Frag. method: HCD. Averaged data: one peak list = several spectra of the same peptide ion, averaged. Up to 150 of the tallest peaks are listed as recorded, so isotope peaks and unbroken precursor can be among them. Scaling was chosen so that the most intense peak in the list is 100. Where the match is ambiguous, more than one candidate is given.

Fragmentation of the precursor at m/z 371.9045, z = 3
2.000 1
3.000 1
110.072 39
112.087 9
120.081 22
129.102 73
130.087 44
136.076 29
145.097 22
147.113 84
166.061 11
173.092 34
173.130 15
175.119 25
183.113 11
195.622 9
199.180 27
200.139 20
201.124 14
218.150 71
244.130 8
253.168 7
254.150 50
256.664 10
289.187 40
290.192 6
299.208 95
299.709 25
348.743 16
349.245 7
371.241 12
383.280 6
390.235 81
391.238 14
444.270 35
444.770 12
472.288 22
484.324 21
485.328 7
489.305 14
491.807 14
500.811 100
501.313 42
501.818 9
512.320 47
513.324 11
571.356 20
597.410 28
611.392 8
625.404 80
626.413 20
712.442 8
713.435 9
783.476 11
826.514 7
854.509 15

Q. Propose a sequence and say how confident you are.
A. IIRELVTAAK [high]

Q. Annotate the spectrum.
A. y1 = 147.113 | y2 = 218.150 | y3 = 289.187 | y3^2+ = 145.097 | y4 = 390.235 | y4^2+ = 195.622 | y5 = 489.305 | y8^2+ = 444.270 | y9^2+ = 500.811 | b3 = 383.280 | b4 = 512.320 | b4^2+ = 256.664 | b5 = 625.404 | y1-H2O = 129.102 | y1-NH3 = 130.087 | y2-H2O = 200.139 | y2-NH3 = 201.124 | y9-H2O^2+ = 491.807 | a2 = 199.180 | a4 = 484.324 | a5 = 597.410 | internal TA = 173.092 | internal TAA = 244.130 | immonium R-NH3 = 112.087 | y3 M+1 = 290.192 | y4 M+1 = 391.238 | y8^2+ M+1 = 444.770 | a4 M+1 = 485.328 | y9^2+ M+1 = 501.313 | y9^2+ M+2 = 501.818 | b4 M+1 = 513.324 | b5 M+1 = 626.413